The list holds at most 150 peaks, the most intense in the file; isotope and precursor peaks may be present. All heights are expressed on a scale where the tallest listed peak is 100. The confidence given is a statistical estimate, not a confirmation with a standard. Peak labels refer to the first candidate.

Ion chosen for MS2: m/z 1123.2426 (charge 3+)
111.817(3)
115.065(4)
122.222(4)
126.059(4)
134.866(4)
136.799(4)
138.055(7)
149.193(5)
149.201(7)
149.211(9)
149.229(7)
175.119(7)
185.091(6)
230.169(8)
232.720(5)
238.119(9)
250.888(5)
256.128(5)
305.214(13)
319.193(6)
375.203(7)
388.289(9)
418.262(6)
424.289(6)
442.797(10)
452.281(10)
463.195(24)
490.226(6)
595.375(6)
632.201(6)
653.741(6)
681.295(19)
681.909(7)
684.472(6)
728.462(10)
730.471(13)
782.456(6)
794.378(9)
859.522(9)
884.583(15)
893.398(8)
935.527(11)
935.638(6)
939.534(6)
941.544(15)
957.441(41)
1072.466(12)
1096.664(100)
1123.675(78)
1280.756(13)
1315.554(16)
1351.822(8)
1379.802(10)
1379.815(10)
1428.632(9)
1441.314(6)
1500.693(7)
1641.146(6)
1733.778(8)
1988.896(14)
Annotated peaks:
y1 +R	175.119
y6	681.295
y7 +I	794.378
y8 +Y	957.441
y9 +D	1072.466
y11 +NE	1315.554
y12 +L	1428.632
y15 +FSA	1733.778
y18 +PSA	1988.896
b1 +[TMTpro]-F	452.281
b2 +K[TMTpro]	884.583
b2(2+)	442.797
b4 +PD	1096.664
b6 +PS	1280.756
b7 +V	1379.815
b9(2+) +PS	782.456
y3-NH3	463.195
a1	424.289
a7	1351.822
internal PS	185.091
internal PSA-H2O	238.119
internal PSA	256.128
internal PSAFS	490.226
whole tag	305.214
Proposed peptide: [TMTpro]-FK[TMTpro]PDPSVPSAFSALNEDYIGSGW[Dioxidation]SR
Probability correct: 85%
Other candidates: none of these, 15%
Modifications: a TMTpro tag on the N-terminus, a TMTpro tag on K2 and dioxidation on W23
Elemental formula: C140[13C]14H229N33[15N]4O47
Mass error: +1.2 ppm
Intensity explained: 54%
Backbone bonds with an ion: 14 of 24
Protein match: Nuclease EXOG, mitochondrial (Exog, Q8C163)
Protein's organism: Mus musculus

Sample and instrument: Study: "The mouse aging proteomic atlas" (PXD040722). The sample is from Mus musculus. Experimental condition: strain: C57BL/6J; genotype: wild type; mixed in run: ages 6, 15, 24 and 30 months. The protease here was trypsin. Spectra were acquired on Orbitrap Fusion Lumos.